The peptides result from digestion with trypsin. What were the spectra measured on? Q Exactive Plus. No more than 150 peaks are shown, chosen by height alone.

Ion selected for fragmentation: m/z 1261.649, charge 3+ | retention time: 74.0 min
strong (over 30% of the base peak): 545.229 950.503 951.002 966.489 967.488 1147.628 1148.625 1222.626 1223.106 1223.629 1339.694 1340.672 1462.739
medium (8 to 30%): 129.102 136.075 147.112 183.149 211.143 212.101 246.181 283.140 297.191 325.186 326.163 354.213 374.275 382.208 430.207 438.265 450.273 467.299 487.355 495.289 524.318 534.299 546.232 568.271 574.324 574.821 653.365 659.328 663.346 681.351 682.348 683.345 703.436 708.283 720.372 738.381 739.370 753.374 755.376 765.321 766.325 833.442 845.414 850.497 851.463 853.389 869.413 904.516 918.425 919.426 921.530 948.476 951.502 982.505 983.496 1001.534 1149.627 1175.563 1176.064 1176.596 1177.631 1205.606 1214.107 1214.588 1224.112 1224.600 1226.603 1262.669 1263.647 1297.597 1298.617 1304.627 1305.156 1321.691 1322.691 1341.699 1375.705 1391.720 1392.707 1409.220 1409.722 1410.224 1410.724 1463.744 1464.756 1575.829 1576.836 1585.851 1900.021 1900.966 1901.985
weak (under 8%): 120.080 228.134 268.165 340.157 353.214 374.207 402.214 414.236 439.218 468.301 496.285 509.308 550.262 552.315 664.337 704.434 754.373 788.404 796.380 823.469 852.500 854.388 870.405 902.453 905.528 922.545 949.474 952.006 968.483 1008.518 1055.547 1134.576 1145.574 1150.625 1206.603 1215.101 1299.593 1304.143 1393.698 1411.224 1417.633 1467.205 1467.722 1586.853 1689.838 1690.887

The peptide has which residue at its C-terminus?
K, that is, lysine.

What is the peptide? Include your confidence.
IGGGPLGEGLDPLYPGGAFDPLNLAEDPEAFSELKVK (confidence 0.99)

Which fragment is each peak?
immonium F (120.080), y1-H2O (129.102), immonium Y (136.075), y1 (147.112), internal PL-CO (183.149), internal PL (211.143), internal GGP (212.101), b3 (228.134), y2 (246.181), internal GPL (268.165), internal PGGA (283.140), internal PLN (325.186), a5 (354.213), internal PLY (374.207), y3 (374.275), b5 (382.208), internal PGGAF (430.207), a6 (467.299), a6 13C (468.301), y4 (487.355), b6 (495.289), internal PLNLA (509.308), a7 (524.318), b7-H2O (534.299), b7 (552.315), y10++ (574.324), y10++ 13C (574.821), a8 (653.365), b8-H2O (663.346), b8 (681.351), y6 (703.436), y6 13C (704.434), b9-H2O (720.372), b9 (738.381), y14++ (788.404), a10 (823.469), b10-H2O (833.442), y7 (850.497), b10 (851.463), y8-NH3 (904.516), y8-NH3 13C (905.528), y8 (921.530), b11-H2O (948.476), b11-H2O 13C (949.474), y17++ (950.503), y17++ 13C (951.002), y17++ 13C2 (951.502), y17++ 13C3 (952.006), b11 (966.489), b11 13C (967.488), b11 13C2 (968.483), y21++ (1145.574), y10 (1147.628), y10 13C (1148.625), y10 13C2 (1149.627), y10 13C3 (1150.625), y23-NH3++ (1214.107), y23++ (1222.626), y24++ (1304.143), b14-H2O (1321.691), b14-H2O 13C (1322.691), b14 (1339.694), y12 (1391.720), y26++ (1409.220), y26++ 13C (1409.722), y26++ 13C2 (1410.224), y26++ 13C3 (1410.724), y13 (1462.739), y13 13C (1463.744), y13 13C2 (1464.756), y14 (1575.829), y14 13C (1576.836), y15 (1689.838), y17 (1900.021)

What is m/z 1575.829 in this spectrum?
You are looking at y14 at m/z 1575.829, which corresponds to the last 14 residues (LAEDPEAFSELKVK), charge 1+.

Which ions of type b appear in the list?
b3, b5, b6, b7, b8, b9, b10, b11 and b14.

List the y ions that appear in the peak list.
y1, y2, y3, y4, y6, y7, y8, y10, y12, y13, y14, y15, y17, y21, y23, y24 and y26.

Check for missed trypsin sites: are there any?
1: after K35.